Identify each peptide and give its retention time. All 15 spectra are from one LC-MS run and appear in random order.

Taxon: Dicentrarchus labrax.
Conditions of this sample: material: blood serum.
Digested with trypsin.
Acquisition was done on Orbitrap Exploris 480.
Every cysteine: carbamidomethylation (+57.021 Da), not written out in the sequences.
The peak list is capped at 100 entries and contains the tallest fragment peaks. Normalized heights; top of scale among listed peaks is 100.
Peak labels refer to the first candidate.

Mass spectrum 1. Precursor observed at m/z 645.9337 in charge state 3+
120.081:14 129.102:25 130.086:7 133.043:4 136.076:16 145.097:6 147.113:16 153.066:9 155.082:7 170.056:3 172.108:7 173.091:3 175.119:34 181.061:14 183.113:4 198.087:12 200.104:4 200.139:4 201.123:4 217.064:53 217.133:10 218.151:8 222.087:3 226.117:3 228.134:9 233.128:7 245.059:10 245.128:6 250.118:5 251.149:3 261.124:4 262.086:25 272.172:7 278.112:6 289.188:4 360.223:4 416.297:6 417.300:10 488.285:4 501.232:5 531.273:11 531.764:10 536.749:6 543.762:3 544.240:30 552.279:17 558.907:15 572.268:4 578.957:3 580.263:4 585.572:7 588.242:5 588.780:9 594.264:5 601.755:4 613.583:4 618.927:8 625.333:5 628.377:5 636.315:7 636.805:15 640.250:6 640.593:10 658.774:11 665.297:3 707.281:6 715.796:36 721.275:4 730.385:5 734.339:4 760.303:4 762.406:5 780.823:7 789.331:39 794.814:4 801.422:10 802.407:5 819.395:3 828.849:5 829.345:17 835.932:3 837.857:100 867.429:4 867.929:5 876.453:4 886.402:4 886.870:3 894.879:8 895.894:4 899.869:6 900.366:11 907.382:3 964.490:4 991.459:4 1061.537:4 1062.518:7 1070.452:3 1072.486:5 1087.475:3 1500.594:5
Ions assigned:
y_1	175.119
y_8	1087.475
y_8 2+	544.240
y_9 2+	601.755
y_10 2+	658.774
y_11 2+	715.796
y_12 2+	789.331
y_13 2+	837.857
y_13 3+	558.907
y_14 2+	894.879
b_2	262.086
y_7-NH3	907.382
y_8-NH3	1070.452
y_11-NH3 2+	707.281
y_12-NH3 2+	780.823
y_13-H2O 2+	828.849
y_13-NH3 2+	829.345
b_2-CH4SO	198.087
b_2-NH3	245.059
internal PF-CO	217.133
internal PF	245.128
internal PFNND	588.242
Imm-F	120.081
Imm-C(cam)	133.043
Imm-Y	136.076
Peptide call: M[Oxidation]NPFNNDYFNGRCDR
How sure: firm
Recorded at 45.5 min

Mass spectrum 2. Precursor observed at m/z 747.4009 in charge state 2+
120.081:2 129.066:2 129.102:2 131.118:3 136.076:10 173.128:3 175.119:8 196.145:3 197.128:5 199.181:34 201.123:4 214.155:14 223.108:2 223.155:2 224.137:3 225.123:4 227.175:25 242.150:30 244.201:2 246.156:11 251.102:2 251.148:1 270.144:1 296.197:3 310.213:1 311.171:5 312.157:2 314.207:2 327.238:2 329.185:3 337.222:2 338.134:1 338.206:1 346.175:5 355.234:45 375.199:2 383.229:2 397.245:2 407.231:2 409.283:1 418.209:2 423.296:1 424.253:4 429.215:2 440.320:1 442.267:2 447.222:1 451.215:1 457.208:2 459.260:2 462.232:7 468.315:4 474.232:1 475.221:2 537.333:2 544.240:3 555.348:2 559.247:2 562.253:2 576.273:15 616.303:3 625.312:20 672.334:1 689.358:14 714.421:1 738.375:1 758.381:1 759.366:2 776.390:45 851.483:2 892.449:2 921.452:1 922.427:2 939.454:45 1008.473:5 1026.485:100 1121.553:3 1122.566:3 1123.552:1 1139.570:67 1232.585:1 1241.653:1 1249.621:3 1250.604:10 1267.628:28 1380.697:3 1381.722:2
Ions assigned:
y_1	175.119
y_2	246.156
y_3	375.199
y_4	462.232
y_5	576.273
y_6	689.358
y_7	776.390
y_8	939.454
y_9	1026.485
y_10	1139.570
y_11	1267.628
b_2	227.175
b_3	355.234
b_4	468.315
b_5	555.348
y_5-NH3	559.247
y_6-NH3	672.334
y_7-H2O	758.381
y_7-NH3	759.366
y_8-NH3	922.427
y_9-H2O	1008.473
y_10-H2O	1121.553
y_11-H2O	1249.621
y_11-NH3	1250.604
y_11-H2O 2+	625.312
b_3-H2O	337.222
b_3-NH3	338.206
a_2	199.181
a_3	327.238
a_4	440.320
internal LS-CO	173.128
internal LS	201.123
internal LQ-CO	214.155
internal SY-CO	223.108
internal LQ	242.150
internal SY	251.102
internal SYS	338.134
internal LQLS	442.267
internal LSYS	451.215
Imm-Y	136.076
y_10-H2O M+1	1122.566
Peptide call: ILQLSYSLNSEAR
How sure: firm
Recorded at 64.1 min

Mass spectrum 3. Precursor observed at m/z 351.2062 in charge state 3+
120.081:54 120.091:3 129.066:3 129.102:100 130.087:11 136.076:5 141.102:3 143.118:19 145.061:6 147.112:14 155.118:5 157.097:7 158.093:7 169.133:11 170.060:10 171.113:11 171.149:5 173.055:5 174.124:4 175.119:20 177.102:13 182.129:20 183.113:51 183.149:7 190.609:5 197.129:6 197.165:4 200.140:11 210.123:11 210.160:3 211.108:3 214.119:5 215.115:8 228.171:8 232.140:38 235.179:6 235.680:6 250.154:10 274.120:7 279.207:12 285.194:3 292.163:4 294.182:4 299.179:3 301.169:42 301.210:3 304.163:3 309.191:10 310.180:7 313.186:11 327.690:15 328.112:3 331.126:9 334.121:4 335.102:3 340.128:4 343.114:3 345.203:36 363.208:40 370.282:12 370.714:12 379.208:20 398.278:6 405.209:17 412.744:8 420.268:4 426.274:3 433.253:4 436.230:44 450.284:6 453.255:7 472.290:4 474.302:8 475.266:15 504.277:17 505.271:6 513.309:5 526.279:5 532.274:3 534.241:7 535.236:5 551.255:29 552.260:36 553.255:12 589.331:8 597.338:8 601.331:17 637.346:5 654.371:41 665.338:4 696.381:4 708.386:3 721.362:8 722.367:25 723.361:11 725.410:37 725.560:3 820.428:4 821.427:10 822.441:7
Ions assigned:
y_1	147.112
y_2	294.182
y_3	450.284
y_4 2+	299.179
y_5	654.371
y_5 2+	327.690
y_6	725.410
y_6 2+	363.208
y_7 2+	412.744
b_8 2+	453.255
y_1-H2O	129.102
y_1-NH3	130.087
y_3-NH3	433.253
y_5-NH3	637.346
y_6-NH3	708.386
b_2-H2O	210.123
b_2-NH3	211.108
b_3-H2O	309.191
b_3-NH3	310.180
b_7-H2O 2+	370.714
a_2	200.140
p-H2O 3+	345.203
Imm-F	120.081
Peptide call: QVVAGFRFK
How sure: firm
Recorded at 37.5 min

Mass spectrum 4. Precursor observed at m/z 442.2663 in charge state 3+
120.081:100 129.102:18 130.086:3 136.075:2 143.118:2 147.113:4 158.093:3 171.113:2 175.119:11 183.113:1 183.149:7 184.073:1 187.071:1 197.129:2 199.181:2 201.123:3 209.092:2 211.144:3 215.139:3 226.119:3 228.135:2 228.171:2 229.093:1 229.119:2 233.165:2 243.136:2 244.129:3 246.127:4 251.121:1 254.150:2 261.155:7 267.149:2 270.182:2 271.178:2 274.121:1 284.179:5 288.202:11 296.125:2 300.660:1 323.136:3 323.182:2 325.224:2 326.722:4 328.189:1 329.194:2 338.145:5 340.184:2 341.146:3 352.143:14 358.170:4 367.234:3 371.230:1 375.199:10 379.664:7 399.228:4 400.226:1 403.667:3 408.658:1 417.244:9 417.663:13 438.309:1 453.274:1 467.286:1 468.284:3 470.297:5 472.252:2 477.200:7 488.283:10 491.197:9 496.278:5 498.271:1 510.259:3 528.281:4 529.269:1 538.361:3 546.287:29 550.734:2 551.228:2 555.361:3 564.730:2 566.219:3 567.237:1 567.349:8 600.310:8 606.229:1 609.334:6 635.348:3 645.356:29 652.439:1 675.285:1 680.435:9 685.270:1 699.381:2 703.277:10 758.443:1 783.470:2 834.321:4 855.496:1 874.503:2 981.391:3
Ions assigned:
y_1	175.119
y_2	288.202
y_3	417.244
y_4	546.287
y_5	645.356
y_5 2+	323.182
y_6	758.443
y_7	855.496
b_2	228.171
b_4	470.297
b_5	567.349
b_5 2+	284.179
b_6	680.435
y_1-NH3	158.093
y_2-NH3	271.178
y_4-H2O	528.281
b_2-NH3	211.144
b_4-NH3	453.274
a_6	652.439
internal LEP	340.184
internal KLE	371.230
internal KLEP	468.284
Peptide call: VKLEPIVEELR
How sure: firm
Recorded at 59.2 min

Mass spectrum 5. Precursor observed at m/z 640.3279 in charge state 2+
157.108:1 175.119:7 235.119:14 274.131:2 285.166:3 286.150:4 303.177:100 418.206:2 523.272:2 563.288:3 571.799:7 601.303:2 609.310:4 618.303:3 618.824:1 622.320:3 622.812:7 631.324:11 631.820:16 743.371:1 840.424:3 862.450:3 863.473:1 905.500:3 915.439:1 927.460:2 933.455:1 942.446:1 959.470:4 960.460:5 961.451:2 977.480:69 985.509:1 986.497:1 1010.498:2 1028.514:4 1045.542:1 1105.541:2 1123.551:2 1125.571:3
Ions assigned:
y_1	175.119
y_2	303.177
y_3	418.206
y_9	1045.542
y_9 2+	523.272
y_10 2+	571.799
b_2	235.119
b_8	862.450
b_9	977.480
b_10	1105.541
y_1-H2O	157.108
y_2-H2O	285.166
y_2-NH3	286.150
y_8-NH3	927.460
y_9-NH3	1028.514
y_10-NH3	1125.571
y_10-NH3 2+	563.288
b_9-H2O	959.470
b_9-NH3	960.460
p-H2O 2+	631.324
p-NH3 2+	631.820
Peptide call: HPTGLRAEDQR
How sure: firm
Recorded at 14.6 min

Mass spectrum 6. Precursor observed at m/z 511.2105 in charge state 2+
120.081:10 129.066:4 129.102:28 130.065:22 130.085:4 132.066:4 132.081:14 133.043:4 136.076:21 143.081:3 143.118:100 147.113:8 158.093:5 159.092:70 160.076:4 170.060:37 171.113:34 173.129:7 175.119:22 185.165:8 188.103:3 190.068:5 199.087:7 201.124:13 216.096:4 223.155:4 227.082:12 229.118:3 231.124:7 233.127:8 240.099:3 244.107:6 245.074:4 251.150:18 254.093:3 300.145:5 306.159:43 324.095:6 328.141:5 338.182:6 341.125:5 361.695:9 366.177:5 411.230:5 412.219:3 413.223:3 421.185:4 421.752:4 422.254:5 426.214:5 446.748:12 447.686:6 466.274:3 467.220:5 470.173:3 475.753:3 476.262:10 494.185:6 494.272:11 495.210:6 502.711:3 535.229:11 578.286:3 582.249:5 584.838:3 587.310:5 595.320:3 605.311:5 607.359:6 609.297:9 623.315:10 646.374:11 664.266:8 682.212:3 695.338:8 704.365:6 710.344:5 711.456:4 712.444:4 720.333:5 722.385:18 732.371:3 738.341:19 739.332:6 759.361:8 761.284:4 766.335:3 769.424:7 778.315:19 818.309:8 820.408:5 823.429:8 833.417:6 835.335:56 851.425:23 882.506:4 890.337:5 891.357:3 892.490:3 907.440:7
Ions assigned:
y_1	175.119
y_2	306.159
y_3	421.185
y_4	535.229
y_5	664.266
y_6	778.315
y_7	835.335
b_2	244.107
y_1-NH3	158.093
y_6-NH3	761.284
y_7-NH3	818.309
b_3-NH3	341.125
Imm-W	159.092
Peptide call: WGNENDMR
How sure: firm
Recorded at 25.4 min

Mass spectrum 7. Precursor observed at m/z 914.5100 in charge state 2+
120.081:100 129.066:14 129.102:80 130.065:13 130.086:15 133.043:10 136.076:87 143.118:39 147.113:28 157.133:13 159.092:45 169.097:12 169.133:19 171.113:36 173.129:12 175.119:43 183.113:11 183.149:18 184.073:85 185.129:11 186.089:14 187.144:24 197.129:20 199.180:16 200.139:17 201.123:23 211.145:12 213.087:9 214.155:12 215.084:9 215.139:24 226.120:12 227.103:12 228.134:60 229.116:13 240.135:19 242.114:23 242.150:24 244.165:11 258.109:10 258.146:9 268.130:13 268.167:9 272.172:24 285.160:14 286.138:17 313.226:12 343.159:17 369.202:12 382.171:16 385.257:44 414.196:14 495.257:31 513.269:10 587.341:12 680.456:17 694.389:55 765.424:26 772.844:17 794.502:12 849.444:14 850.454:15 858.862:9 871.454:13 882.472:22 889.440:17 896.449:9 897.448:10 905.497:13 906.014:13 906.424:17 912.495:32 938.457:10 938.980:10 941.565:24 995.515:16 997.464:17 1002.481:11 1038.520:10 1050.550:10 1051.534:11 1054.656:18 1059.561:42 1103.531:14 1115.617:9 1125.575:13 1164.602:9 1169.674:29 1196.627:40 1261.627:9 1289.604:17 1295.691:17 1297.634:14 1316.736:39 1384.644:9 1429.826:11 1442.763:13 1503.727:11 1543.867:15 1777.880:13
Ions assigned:
y_1	175.119
y_2	272.172
y_3	385.257
y_6	680.456
y_7	794.502
y_8	941.565
y_9	1054.656
y_10	1169.674
y_11	1316.736
y_12	1429.826
y_13	1543.867
b_2	186.089
b_3	285.160
b_3-NH3	268.130
b_4-NH3	382.171
b_5-NH3	495.257
p-H2O 2+	905.497
p-NH3 2+	906.014
Imm-F	120.081
Peptide call: QGVNLFDIFNPVVLPR
How sure: firm
Recorded at 99.4 min

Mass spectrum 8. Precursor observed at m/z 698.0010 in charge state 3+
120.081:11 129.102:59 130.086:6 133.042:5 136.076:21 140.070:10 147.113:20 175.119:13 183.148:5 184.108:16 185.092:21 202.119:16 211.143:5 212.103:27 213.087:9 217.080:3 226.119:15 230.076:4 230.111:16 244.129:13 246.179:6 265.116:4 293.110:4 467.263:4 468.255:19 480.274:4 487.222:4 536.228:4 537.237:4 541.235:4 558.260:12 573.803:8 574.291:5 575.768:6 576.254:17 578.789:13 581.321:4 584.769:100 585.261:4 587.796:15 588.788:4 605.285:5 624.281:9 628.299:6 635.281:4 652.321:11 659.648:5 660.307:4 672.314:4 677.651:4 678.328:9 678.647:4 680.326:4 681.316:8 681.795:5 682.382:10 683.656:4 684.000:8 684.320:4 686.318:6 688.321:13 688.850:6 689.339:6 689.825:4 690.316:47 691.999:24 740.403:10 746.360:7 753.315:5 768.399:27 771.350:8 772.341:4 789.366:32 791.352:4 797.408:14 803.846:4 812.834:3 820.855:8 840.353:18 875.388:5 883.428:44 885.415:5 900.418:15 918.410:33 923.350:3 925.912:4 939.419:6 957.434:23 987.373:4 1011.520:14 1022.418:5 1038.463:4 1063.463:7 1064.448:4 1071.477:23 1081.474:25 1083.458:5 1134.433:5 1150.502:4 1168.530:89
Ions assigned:
y_1	147.113
y_2	246.179
y_4	480.274
y_5	581.321
y_6	682.382
y_7	797.408
y_8	957.434
y_9	1071.477
y_10	1168.530
y_10 2+	584.769
y_11 2+	635.281
y_17 3+	660.307
b_2	211.143
y_1-H2O	129.102
y_1-NH3	130.086
y_8-H2O	939.419
y_10-H2O	1150.502
y_10-H2O 2+	575.768
y_10-NH3 2+	576.254
y_12-H2O 2+	690.316
b_6-NH3	678.328
a_2	183.148
p-H2O 3+	691.999
Imm-F	120.081
Imm-C(cam)	133.042
Peptide call: LPACPRQTPNCDTTSFVK
How sure: firm
Recorded at 32.0 min

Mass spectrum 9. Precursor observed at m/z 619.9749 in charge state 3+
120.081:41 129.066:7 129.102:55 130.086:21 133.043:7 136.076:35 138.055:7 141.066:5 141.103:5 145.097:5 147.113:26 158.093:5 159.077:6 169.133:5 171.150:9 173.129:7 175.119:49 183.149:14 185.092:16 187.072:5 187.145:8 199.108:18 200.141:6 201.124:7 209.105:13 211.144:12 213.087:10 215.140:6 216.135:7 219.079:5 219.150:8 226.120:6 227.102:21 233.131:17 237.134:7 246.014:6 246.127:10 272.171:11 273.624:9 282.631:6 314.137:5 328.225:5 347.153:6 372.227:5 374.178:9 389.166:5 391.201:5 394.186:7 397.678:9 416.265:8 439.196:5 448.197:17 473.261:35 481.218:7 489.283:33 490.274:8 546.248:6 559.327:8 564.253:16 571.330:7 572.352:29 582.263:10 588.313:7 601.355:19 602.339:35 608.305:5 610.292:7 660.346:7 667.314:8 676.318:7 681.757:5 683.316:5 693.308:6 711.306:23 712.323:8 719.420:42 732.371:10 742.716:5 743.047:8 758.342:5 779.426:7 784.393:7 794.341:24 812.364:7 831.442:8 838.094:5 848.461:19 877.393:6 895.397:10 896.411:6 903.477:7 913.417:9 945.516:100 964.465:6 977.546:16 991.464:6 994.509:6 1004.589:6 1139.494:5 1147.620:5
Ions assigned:
y_1	175.119
y_3	416.265
y_5	572.352
y_6	719.420
y_7	848.461
y_8	945.516
y_8 2+	473.261
y_10	1147.620
b_2	209.105
b_4	394.186
b_5	481.218
b_6	582.263
b_7	711.306
b_8	812.364
b_9	913.417
b_11	1139.494
y_1-NH3	158.093
y_7-NH3	831.442
b_6-H2O	564.253
b_6-H2O 2+	282.631
b_7-H2O	693.308
b_7-H2O 2+	347.153
b_8-H2O	794.341
b_8-H2O 2+	397.678
b_9-H2O	895.397
b_9-H2O 2+	448.197
a_7	683.316
internal TP	199.108
internal PE	227.102
Imm-F	120.081
Peptide call: HAANSTETTPEFGVLQR
How sure: firm
Recorded at 41.4 min

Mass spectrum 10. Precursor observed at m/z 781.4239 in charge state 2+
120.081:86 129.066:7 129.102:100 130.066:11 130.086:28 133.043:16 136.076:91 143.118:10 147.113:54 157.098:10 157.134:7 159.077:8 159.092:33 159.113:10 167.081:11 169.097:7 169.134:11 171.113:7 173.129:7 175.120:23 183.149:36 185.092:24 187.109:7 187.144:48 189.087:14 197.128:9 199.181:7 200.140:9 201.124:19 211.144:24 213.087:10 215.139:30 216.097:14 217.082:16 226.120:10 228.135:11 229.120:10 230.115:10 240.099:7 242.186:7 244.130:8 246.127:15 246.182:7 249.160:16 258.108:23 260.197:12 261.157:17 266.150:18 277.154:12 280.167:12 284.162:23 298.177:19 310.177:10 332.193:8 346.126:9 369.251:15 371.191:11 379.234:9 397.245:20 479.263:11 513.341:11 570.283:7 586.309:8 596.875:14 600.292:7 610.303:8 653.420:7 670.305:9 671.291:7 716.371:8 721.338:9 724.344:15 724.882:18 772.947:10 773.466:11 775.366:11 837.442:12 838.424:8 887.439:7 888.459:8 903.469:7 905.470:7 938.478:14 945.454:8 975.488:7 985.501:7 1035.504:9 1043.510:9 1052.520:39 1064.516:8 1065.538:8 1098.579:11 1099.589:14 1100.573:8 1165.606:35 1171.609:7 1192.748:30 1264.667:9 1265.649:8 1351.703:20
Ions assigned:
y_1	147.113
y_2	261.157
y_3	332.193
y_4	479.263
y_5	610.303
y_6	724.344
y_8	938.478
y_9	1052.520
y_10	1165.606
y_11	1264.667
y_12	1351.703
y_13 2+	724.882
b_2	211.144
b_3	298.177
b_4	397.245
y_1-H2O	129.102
y_1-NH3	130.086
y_2-NH3	244.130
y_13-NH3 2+	716.371
b_3-H2O	280.167
b_4-H2O	379.234
a_2	183.149
a_4	369.251
internal PSV-H2O	266.150
internal PSV	284.162
Imm-F	120.081
Peptide call: LPSVINTLNMFANK
How sure: firm
Recorded at 90.0 min

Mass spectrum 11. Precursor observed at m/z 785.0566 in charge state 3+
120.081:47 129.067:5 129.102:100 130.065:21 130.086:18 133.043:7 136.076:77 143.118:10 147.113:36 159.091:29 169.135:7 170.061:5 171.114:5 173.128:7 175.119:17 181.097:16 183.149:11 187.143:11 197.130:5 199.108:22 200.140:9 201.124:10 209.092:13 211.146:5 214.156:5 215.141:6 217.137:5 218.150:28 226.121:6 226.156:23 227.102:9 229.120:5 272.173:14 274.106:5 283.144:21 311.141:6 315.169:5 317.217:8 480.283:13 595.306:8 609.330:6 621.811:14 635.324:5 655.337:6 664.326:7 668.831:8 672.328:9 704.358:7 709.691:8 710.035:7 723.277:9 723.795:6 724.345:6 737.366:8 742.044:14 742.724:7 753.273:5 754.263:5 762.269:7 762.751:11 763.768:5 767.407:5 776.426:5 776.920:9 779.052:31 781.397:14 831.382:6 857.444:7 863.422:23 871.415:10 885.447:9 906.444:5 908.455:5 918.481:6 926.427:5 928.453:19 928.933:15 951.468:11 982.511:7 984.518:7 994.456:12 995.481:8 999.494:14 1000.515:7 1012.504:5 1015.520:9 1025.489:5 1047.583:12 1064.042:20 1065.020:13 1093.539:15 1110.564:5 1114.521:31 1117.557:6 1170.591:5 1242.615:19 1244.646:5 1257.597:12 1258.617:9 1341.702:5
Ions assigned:
y_1	147.113
y_2	218.150
y_3	317.217
y_4	480.283
y_5	595.306
y_6	781.397
y_7	928.453
y_8	999.494
y_9	1114.521
y_10	1242.615
y_10 2+	621.811
y_11	1341.702
y_16 2+	951.468
y_17 2+	1015.520
y_18 2+	1064.042
y_18 3+	709.691
y_19 3+	742.044
b_2	227.102
y_1-H2O	129.102
y_1-NH3	130.086
y_2-H2O	200.140
y_2-NH3	201.124
b_2-H2O	209.092
b_6-H2O	635.324
b_8-H2O	863.422
b_9-H2O	994.456
b_10-H2O	1093.539
b_12-H2O 2+	668.831
b_13-H2O 2+	704.358
b_15-NH3 2+	871.415
b_16-NH3 2+	928.933
a_2	199.108
p-H2O 3+	779.052
internal VA-CO	143.118
internal VA	171.114
internal PK	226.156
internal LD	229.120
internal SNL	315.169
internal PKSNLD	655.337
Imm-F	120.081
Imm-Y	136.076
Imm-W	159.091
Peptide call: EPPKSNLDMVKDAFWDYVAK
How sure: firm
Recorded at 83.0 min

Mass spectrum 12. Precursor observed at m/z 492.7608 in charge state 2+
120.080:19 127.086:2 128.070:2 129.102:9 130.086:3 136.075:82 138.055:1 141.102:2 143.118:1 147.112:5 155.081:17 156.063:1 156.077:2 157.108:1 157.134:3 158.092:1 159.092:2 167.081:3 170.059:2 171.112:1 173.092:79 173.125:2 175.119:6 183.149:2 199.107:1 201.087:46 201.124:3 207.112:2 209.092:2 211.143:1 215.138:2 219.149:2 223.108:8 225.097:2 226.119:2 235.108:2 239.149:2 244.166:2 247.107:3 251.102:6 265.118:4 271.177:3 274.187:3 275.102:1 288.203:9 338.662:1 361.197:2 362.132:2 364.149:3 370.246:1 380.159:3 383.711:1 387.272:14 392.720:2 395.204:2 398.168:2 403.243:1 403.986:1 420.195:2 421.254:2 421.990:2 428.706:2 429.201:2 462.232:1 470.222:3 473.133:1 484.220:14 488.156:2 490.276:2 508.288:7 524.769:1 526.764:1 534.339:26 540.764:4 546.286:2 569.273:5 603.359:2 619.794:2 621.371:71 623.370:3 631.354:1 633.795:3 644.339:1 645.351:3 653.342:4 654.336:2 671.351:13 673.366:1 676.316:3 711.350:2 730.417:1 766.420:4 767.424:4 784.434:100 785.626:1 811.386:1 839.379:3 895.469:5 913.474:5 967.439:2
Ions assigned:
y_2	288.203
y_3	387.272
y_4	534.339
y_5	621.371
y_6	784.434
y_6 2+	392.720
y_7	913.474
b_2	201.087
b_3	364.149
y_2-NH3	271.177
y_3-NH3	370.246
y_5-H2O	603.359
y_6-H2O	766.420
y_6-H2O 2+	383.711
y_7-H2O	895.469
a_2	173.092
internal SF-CO	207.112
internal YS-CO	223.108
internal SF	235.108
internal YS	251.102
internal YSF-H2O	380.159
internal YSF	398.168
internal FVR	403.243
internal SFVR	490.276
Imm-F	120.080
Imm-Y	136.075
Peptide call: AEYSFVRL
How sure: firm
Recorded at 61.7 min

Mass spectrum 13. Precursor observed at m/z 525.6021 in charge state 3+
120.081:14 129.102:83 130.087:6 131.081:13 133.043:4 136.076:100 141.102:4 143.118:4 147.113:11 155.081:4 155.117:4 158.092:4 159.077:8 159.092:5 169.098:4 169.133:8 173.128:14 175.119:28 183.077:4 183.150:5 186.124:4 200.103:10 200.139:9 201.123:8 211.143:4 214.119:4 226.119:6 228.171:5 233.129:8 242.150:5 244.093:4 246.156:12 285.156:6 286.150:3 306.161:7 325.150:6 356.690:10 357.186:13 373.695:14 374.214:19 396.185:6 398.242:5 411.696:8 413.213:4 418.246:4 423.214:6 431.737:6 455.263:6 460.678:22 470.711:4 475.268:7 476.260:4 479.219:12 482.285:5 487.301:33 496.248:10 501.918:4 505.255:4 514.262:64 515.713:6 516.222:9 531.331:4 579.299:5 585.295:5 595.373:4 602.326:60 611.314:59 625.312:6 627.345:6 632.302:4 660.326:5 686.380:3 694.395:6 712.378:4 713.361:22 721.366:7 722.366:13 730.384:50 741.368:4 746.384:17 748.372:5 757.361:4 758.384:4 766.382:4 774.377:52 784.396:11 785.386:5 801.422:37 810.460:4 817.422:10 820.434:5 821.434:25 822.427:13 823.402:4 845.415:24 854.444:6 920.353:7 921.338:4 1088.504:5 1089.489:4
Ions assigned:
y_1	175.119
y_2	246.156
y_3	374.214
y_4	487.301
y_5	602.326
y_6	730.384
y_7	801.422
b_2	286.150
b_4	514.262
b_5	611.314
b_5 2+	306.161
b_6	774.377
b_7	845.415
b_7 2+	423.214
b_9	1088.504
y_1-NH3	158.092
y_3-NH3	357.186
y_5-NH3	585.295
y_6-H2O	712.378
y_6-NH3	713.361
y_6-H2O 2+	356.690
y_7-NH3	784.396
b_4-H2O	496.248
a_6	746.384
a_7	817.422
internal AQ	200.103
internal LQ	242.150
internal QD	244.093
Imm-Y	136.076
Peptide call: ERLDPYAQDLQAR
How sure: firm
Recorded at 38.6 min

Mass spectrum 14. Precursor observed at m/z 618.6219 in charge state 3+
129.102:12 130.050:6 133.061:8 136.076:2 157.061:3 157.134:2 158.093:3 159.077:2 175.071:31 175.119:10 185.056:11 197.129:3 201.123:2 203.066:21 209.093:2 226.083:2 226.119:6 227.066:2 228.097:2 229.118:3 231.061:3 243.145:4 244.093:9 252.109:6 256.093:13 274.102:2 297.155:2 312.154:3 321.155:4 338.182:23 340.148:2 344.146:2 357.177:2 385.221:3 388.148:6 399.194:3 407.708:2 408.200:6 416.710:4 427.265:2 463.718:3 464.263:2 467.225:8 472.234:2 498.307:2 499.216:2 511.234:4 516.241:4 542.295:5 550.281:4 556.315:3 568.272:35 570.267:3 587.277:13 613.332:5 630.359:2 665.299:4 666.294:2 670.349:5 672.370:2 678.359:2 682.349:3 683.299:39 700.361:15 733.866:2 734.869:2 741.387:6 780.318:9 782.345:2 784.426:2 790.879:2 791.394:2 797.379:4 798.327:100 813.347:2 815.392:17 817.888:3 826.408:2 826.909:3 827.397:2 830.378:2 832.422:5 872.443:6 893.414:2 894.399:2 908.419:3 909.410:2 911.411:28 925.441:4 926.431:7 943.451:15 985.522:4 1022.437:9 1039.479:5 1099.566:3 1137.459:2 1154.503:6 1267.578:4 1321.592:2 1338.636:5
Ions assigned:
y_1	175.119
y_2	338.182
y_3	467.225
y_4	568.272
y_5	683.299
y_6	798.327
y_7	911.411
y_8	1039.479
y_9	1154.503
y_10	1267.578
y_11	1338.636
y_12 2+	733.866
y_13 2+	790.879
y_14 2+	826.408
b_2	203.066
b_3	274.102
b_4	388.148
b_5	516.241
b_6	587.277
b_7	700.361
b_8	815.392
b_8 2+	408.200
b_9	943.451
b_9 2+	472.234
y_1-NH3	158.093
y_2-NH3	321.155
y_5-H2O	665.299
y_6-H2O	780.318
y_7-H2O	893.414
y_7-NH3	894.399
y_8-NH3	1022.437
y_8-H2O 2+	511.234
y_9-NH3	1137.459
y_11-NH3	1321.592
y_14-NH3 2+	817.888
b_2-H2O	185.056
b_3-H2O	256.093
b_5-NH3	499.216
b_7-H2O	682.349
b_8-H2O	797.379
b_8-H2O 2+	399.194
b_9-H2O	925.441
b_9-NH3	926.431
b_9-NH3 2+	463.718
a_2	175.071
a_7	672.370
internal SA	159.077
internal LD-CO	201.123
internal LD	229.118
internal DD	231.061
internal NK	243.145
internal DQ	244.093
internal LDD	344.146
internal LDQ	357.177
internal ANKA	385.221
internal NKAL	427.265
Imm-Y	136.076
y_14 2+ M+1	826.909
Peptide call: DSANKALDQLDDTEYR
How sure: firm
Recorded at 47.4 min

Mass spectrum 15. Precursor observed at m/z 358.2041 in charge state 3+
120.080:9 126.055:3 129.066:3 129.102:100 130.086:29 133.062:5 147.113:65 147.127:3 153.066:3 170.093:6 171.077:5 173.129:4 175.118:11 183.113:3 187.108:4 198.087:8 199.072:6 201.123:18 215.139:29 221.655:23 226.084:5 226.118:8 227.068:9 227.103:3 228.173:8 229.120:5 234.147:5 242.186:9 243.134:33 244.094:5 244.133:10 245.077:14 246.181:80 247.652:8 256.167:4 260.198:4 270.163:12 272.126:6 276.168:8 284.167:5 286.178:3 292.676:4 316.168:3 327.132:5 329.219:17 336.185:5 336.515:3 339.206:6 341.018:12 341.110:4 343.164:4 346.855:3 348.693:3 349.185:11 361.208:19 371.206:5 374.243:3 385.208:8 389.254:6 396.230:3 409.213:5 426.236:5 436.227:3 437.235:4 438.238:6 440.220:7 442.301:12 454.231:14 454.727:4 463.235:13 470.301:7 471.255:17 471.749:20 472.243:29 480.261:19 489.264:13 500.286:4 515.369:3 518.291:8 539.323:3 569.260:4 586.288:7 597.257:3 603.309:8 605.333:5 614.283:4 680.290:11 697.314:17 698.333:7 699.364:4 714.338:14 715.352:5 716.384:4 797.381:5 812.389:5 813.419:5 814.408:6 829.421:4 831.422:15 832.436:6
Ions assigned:
y_1	147.113
y_2	246.181
y_3	361.208
y_4	489.264
y_5	603.309
y_7	831.422
y_8 2+	480.261
b_2	242.186
b_4	470.301
b_5 2+	292.676
y_1-H2O	129.102
y_1-NH3	130.086
y_2-H2O	228.173
y_4-H2O	471.255
y_4-NH3	472.243
y_5-NH3	586.288
y_6-NH3	699.364
y_8-NH3 2+	471.749
b_3-H2O	339.206
a_3	329.219
a_4	442.301
internal DIN	343.164
Peptide call: IKDINQDVK
How sure: firm
Recorded at 18.6 min